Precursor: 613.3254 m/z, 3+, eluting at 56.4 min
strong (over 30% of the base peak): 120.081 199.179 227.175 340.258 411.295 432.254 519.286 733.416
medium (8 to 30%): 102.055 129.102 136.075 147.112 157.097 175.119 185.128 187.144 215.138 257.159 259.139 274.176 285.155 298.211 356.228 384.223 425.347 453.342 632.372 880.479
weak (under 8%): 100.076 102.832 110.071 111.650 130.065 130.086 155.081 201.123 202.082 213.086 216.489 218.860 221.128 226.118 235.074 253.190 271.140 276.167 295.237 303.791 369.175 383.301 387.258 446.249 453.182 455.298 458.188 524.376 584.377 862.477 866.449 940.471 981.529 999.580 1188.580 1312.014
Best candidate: VGGGIVGSTETFTISGVTR [confident]
Calculated mass: 1836.9581 Da
Mass error: -2.0 ppm
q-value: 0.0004
Source protein: Hemicentin-1-like (LOC116308725, A0A6P8J4T8)
Protein positions: 364-382
Measured neutral mass: 1836.954 Da
Fragment matches: y1 = 175.119 | y2 = 276.167 | y4 = 432.254 | y5 = 519.286 | y6 = 632.372 | y7 = 733.416 | y8 = 880.479 | y9 = 981.529 | b2 = 157.097 | b4 = 271.140 | b5 = 384.223 | y2-NH3 = 259.139 | y8-H2O = 862.477 | b11-H2O = 940.471 | b13-H2O = 1188.580 | a2 = 129.102 | a5 = 356.228 | internal GGGI = 285.155 | imm. E = 102.055 | imm. F = 120.081

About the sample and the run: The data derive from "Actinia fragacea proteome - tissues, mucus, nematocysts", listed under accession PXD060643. The specimen is from Actinia fragacea. SDT lysis with sonication (tissues homogenised), FASP with trypsin digestion, C18 desalting; nano-LC-MS/MS on PepMap C18 column, Q Exactive HF, positive mode, data-dependent top-15 acquisition. Conditions of this sample: extract: SDT buffer protein extract, trypsin digest. Digest: trypsin. Fragment spectra were generated by HCD and measured on Q Exactive HF.